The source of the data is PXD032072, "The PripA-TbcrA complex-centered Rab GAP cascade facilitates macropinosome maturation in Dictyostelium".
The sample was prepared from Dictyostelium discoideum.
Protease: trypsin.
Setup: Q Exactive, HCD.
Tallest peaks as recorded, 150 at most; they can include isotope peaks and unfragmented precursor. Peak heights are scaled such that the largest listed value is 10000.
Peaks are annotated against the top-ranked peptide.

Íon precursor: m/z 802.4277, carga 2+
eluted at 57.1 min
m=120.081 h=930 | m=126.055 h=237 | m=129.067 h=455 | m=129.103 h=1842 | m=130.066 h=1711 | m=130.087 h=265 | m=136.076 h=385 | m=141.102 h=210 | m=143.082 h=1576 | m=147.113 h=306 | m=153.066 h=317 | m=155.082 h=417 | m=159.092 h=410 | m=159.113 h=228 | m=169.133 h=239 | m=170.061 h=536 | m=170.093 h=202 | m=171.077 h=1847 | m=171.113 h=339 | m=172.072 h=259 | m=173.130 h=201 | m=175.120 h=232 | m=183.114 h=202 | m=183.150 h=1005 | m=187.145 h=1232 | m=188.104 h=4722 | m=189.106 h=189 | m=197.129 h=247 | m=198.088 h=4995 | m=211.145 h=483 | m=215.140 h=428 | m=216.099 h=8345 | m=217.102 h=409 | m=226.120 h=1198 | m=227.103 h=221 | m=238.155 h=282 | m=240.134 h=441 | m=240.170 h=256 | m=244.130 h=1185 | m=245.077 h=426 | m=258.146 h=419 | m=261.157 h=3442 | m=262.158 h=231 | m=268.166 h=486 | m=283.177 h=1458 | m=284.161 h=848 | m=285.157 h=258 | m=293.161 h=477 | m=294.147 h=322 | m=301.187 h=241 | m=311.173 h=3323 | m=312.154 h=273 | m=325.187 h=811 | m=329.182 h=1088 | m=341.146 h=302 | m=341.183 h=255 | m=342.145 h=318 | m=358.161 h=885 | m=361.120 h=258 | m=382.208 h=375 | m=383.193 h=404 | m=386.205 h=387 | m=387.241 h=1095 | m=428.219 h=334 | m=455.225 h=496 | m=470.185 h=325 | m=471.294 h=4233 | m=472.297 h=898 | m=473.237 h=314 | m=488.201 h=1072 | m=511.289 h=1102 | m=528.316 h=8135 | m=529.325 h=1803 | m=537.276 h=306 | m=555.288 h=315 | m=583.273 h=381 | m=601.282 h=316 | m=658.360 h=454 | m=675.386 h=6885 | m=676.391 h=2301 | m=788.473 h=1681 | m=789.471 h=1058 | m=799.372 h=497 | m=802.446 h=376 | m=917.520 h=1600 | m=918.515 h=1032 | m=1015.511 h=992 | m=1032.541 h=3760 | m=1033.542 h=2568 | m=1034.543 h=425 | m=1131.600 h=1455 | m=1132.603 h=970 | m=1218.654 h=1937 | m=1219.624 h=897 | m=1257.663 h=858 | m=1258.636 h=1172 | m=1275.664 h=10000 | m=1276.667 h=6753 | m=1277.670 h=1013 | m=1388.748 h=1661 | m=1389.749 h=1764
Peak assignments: 147.113: y1+, 261.157: y2+, 471.294: y4+, 528.316: y5+, 675.386: y6+, 788.473: y7+, 917.520: y8+, 1032.541: y9+, 1131.600: y10+, 1275.664: y12+, 1388.748: y13+, 216.099: b2+, 329.182: b3+, 386.205: b4+, 473.237: b5+, 129.103: y1-H2O+, 130.087: y1-NH3+, 244.130: y2-NH3+, 511.289: y5-NH3+, 658.360: y6-NH3+, 1015.511: y9-NH3+, 1257.663: y12-H2O+, 1258.636: y12-NH3+, 198.088: b2-H2O+, 311.173: b3-H2O+, 312.154: b3-NH3+, 455.225: b5-H2O+, 188.104: a2+, 301.187: a3+, 155.082: GP internal, 171.113: IG internal, 183.150: PI-CO internal, 187.145: TI-CO internal, 197.129: TI-H2O internal, 211.145: PI internal, 215.140: TI internal, 240.134: IGS-H2O internal, 245.077: DE internal, 258.146: IGS internal, 268.166: GPI internal, 325.187: PIN internal, 358.161: DEI internal, 382.208: GPIN internal, 120.081: imm(F), 189.106: a2+ isotope, 217.102: b2+ isotope, 262.158: y2+ isotope, 472.297: y4+ isotope, 529.325: y5+ isotope, 676.391: y6+ isotope, 789.471: y7+ isotope, 918.515: y8+ isotope, 1033.542: y9+ isotope, 1034.543: y9+ 2nd isotope, 1132.603: y10+ isotope, 1276.667: y12+ isotope, 1277.670: y12+ 2nd isotope, 1389.749: y13+ isotope
Top hit: NTIGSVDEIFGPINK
ID confidence: high, 99%
Modified residues: none
Calculated monoisotopic mass: 1602.8253 Da
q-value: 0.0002
Protein match: Probable H/ACA ribonucleoprotein complex subunit 1 (gar1, Q54XE6)
Taxon: Dictyostelium discoideum
Neutral mass: 1602.841 Da
Order not shown by the fragments: N1-T2, P12-I13